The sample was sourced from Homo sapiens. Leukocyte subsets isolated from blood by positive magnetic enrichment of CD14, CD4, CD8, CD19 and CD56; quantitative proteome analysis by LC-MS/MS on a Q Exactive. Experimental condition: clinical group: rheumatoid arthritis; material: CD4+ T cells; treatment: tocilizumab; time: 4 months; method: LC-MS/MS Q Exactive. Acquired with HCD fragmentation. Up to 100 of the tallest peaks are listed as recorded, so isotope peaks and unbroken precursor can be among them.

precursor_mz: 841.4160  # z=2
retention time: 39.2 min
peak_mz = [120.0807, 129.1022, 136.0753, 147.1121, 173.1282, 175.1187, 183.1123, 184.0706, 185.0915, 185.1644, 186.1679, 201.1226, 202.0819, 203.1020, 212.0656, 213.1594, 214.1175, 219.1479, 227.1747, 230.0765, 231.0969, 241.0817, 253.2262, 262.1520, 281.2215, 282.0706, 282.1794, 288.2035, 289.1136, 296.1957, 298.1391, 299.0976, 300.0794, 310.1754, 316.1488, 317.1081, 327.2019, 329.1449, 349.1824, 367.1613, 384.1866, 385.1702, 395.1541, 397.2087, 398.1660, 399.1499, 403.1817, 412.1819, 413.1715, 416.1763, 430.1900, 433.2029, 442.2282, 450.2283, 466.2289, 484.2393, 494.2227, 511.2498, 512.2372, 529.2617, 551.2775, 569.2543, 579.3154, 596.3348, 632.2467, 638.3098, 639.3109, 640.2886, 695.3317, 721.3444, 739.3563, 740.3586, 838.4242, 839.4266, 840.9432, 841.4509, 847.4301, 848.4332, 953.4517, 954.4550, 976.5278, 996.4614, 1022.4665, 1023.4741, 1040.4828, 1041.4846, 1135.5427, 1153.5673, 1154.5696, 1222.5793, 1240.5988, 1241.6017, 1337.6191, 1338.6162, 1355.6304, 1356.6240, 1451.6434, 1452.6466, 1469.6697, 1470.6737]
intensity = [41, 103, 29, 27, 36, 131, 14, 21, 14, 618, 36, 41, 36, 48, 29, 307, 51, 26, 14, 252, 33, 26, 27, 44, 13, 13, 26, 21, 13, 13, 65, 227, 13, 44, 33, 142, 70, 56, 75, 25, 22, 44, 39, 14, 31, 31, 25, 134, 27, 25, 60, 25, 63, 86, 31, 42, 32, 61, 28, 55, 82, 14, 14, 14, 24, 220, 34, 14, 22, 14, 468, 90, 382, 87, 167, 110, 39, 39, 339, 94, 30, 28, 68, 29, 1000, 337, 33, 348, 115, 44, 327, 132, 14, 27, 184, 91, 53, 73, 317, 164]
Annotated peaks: y_1 +R = 175.12, y_2 +S = 262.15, y_3 +S = 349.18, y_4 +T = 450.23, y_5 +T = 551.28, y_6 +S = 638.31, y_7 +T = 739.36, y_8 +V = 838.42, y_9 +D = 953.45, y_10 +S = 1040.48, y_11 +L = 1153.57, y_12 +S = 1240.60, y_13 +D = 1355.63, y_14 +N = 1469.67, b_2 +LV = 213.16, b_3 +N = 327.20, b_4 +D = 442.23, b_5 +S = 529.26, y_4-NH3 = 433.20, y_7-H2O = 721.34, y_10-H2O = 1022.47, y_12-H2O = 1222.58, y_13-H2O = 1337.62, y_14-NH3 = 1452.65, b_3-NH3 = 310.18, b_5-H2O = 511.25, b_5-NH3 = 512.24, a_2 = 185.16, internal SL-CO = 173.13, internal SL-H2O = 183.11, internal TT-H2O = 185.09, internal SL = 201.12, internal ND-CO = 202.08, internal TT = 203.10, internal VN = 214.12, internal ND = 230.08, internal DSL-H2O = 298.14, internal NDS-H2O = 299.10, internal DSL = 316.15, internal NDS = 317.11, internal VND = 329.14, internal DSLS = 403.18, internal VNDS = 416.18, internal NDSL = 430.19, a_2+i = 186.17, y_6+i = 639.31, y_7+i = 740.36, y_8+i = 839.43, y_9+i = 954.46, y_10-H2O+i = 1023.47, y_10+i = 1041.48, y_11+i = 1154.57, y_12+i = 1241.60, y_13+i = 1356.62, y_14+i = 1470.67
Proposed peptide: LVNDSLSDVTSTTSSR
Match confidence: 99%
Other possibilities: -
PTMs: none | Formula: C67H116N20O30 | Calculated mass: 1680.8166 Da | Precursor error: +0.5 ppm | Protein: Zinc finger CCCH-type antiviral protein 1 (ZC3HAV1, Q7Z2W4) | Residues: 488-503 | Organism: Homo sapiens | Order not fixed by the main ion series: L1-V2